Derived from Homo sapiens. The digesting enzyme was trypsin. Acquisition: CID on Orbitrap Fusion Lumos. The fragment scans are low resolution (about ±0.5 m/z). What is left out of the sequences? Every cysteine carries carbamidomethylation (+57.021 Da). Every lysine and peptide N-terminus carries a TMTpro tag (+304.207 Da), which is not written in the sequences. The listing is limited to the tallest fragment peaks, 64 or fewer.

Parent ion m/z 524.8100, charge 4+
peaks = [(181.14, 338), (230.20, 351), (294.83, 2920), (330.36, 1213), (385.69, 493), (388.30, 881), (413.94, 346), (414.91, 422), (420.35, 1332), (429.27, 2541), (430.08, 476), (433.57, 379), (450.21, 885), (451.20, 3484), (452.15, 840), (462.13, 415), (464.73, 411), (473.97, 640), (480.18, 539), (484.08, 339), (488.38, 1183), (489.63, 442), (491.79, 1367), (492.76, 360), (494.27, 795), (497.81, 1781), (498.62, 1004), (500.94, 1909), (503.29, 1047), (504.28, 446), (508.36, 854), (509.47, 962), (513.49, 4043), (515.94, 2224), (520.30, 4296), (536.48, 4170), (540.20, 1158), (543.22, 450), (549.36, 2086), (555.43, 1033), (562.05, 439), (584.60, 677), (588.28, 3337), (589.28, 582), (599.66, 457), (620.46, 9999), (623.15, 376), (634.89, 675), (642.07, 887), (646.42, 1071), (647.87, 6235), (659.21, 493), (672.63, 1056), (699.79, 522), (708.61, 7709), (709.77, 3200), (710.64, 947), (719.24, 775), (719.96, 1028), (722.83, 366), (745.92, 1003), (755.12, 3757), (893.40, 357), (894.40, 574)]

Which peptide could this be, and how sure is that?
#1 RGAPAAATAPAPTAHK (confidence 99%)

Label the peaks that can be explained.
y2++ 294.83
y3++ 330.36
b6++ 414.91
y5++ 429.27
b7++ 450.21
y1 451.20
y1 13C 452.15
b8-H2O++ 491.79
b8++ 500.94
y7++ 513.49
p-H2O++++ 520.30
b9++ 536.48
y2 588.28
b11++ 620.46
y10++ 634.89
b14++ 755.12

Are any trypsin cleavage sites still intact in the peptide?
Cleavage did not occur after R1; the total is 1.

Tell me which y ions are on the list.
y1, y2, y3, y5, y7 and y10.